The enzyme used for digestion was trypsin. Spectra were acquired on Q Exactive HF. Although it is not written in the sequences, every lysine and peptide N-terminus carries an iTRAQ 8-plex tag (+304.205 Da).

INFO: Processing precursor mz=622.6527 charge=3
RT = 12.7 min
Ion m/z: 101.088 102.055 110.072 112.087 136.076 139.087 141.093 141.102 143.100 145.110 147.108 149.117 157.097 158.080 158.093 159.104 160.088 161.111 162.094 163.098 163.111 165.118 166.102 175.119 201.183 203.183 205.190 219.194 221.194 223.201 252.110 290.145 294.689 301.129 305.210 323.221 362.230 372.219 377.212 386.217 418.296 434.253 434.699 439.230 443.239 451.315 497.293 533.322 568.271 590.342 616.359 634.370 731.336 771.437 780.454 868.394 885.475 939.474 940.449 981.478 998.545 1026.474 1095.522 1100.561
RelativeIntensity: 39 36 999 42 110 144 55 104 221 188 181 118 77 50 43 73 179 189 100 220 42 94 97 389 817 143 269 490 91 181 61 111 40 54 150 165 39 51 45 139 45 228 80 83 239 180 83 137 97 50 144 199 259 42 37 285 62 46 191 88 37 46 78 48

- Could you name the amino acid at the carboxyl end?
  Arginine, symbol R.

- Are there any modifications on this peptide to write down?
  No, none.

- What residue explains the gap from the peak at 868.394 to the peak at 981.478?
  The spacing comes out at 113.084. That corresponds to leucine or isoleucine (L/I), residue mass 113.084.

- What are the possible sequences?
  * EVTHNIHYETYR: 99%

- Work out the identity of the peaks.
  175.12 y1+ | 439.23 y3+ | 568.27 y4+ | 731.34 y5+ | 868.39 y6+ | 434.70 y6++ | 981.48 y7+ | 1095.52 y8+ | 434.25 b1+ | 533.32 b2+ | 634.37 b3+ | 771.44 b4+ | 386.22 b4++ | 885.48 b5+ | 443.24 b5++ | 158.09 y1-NH3+ | 616.36 b3-H2O+ | 377.21 b4-H2O++ | 252.11 int HN | 301.13 int HY | 102.06 immonium E | 110.07 immonium H | 112.09 immonium R-NH3 | 136.08 immonium Y | 305.21 cleaved tag

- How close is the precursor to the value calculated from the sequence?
  theoretical_mz=622.6531; error=-0.6 ppm.

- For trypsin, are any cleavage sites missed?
  None present.

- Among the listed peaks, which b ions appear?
  b1, b2, b3, b4 and b5.